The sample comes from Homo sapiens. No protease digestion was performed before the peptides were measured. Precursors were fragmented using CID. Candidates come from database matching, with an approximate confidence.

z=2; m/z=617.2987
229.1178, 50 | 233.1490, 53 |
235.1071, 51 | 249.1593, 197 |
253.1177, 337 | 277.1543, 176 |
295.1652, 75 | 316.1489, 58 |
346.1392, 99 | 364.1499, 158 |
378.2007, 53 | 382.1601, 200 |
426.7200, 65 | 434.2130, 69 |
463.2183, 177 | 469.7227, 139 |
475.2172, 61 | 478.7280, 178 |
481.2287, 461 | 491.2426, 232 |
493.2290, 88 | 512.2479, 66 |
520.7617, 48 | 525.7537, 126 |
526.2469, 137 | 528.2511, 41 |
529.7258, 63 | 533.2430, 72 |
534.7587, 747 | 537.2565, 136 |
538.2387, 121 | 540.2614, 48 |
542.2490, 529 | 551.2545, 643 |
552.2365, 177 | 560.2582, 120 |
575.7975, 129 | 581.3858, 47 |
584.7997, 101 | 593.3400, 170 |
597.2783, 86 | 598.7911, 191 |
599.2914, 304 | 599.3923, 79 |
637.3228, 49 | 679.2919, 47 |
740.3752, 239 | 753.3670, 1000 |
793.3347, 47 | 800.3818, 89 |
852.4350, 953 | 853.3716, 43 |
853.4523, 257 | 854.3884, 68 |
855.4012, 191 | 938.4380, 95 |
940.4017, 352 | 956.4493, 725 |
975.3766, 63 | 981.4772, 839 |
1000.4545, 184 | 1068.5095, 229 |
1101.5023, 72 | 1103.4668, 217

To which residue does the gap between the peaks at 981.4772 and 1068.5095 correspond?
Taking the difference yields 87.0323, in agreement with serine (S), residue mass 87.0320.

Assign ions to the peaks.
229.1178  internal VE
235.1071  y2-H2O
253.1177  y2
316.1489  internal VES
364.1499  y3-H2O
382.1601  y3
426.7200  b7^2
434.2130  b3
463.2183  y4-H2O
481.2287  y4
491.2426  b8^2
525.7537  b9-H2O^2
526.2469  b9-NH3^2
534.7587  b9^2
597.2783  b4
637.3228  y6
753.3670  b6
800.3818  y7
852.4350  b7
981.4772  b8
1068.5095  b9

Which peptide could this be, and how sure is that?
* RYNYGVVESF (prob. 99%)
Probable second peptide in the scan: IYTDM[+15.9949]GRFTI [z=2] - y2 233.1490, b2 277.1543, b3 378.2007, b4 493.2290, y5 593.3400, y6 740.3752, y7 855.4012, y8 956.4493, b8 1000.4545, b9 1101.5023